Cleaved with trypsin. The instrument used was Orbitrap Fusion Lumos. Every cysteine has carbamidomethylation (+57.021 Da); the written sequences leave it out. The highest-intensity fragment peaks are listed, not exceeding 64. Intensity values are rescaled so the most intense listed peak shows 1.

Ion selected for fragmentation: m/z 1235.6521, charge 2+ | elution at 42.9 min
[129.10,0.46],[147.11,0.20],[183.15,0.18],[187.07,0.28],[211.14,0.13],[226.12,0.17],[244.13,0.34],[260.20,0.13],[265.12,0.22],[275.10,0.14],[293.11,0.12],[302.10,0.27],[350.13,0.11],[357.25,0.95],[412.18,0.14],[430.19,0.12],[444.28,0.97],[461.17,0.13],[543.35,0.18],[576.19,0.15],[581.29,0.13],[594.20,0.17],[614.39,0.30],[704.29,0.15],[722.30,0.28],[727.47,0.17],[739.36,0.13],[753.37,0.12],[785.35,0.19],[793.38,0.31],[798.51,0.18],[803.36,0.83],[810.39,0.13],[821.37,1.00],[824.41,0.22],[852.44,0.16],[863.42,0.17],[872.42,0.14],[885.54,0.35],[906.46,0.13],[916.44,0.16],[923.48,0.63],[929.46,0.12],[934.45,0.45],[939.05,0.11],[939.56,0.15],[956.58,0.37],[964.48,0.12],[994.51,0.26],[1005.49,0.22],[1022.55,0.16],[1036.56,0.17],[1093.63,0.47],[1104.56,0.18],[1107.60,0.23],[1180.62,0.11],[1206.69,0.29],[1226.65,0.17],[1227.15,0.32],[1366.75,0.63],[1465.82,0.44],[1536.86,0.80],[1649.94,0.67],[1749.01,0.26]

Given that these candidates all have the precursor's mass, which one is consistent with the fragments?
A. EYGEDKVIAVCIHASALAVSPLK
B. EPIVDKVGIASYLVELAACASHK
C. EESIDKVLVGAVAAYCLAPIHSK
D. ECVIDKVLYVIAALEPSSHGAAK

Answer: A
The counts of b and y ions that match are 27 for A, 1 for B, 1 for C and 2 for D.

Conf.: almost certain
Fragment assignments: y1-H2O = 129.10, y1 = 147.11, int. PL-CO = 183.15, int. GE = 187.07, int. PL = 211.14, int. DK = 244.13, y2 = 260.20, a2 = 265.12, b2-H2O = 275.10, b2 = 293.11, int. GED = 302.10, b3 = 350.13, y3 = 357.25, int. GEDK = 430.19, y4 = 444.28, b4-H2O = 461.17, y5 = 543.35, b5-H2O = 576.19, b5 = 594.20, y6 = 614.39, b6-H2O = 704.29, b6 = 722.30, y7 = 727.47, a7 = 793.38, y8 = 798.51, b7-H2O = 803.36, b7 = 821.37, b16-H2O++ = 863.42, b16++ = 872.42, y9 = 885.54, a8 = 906.46, b8-H2O = 916.44, b8 = 934.45, y18++ = 939.05, y10-NH3 = 939.56, y10 = 956.58, b18++ = 964.48, b9 = 1005.49, y11 = 1093.63, b10 = 1104.56, p-H2O++ = 1226.65, p-NH3++ = 1227.15, y13 = 1366.75, y14 = 1465.82, y15 = 1536.86, y16 = 1649.94, y17 = 1749.01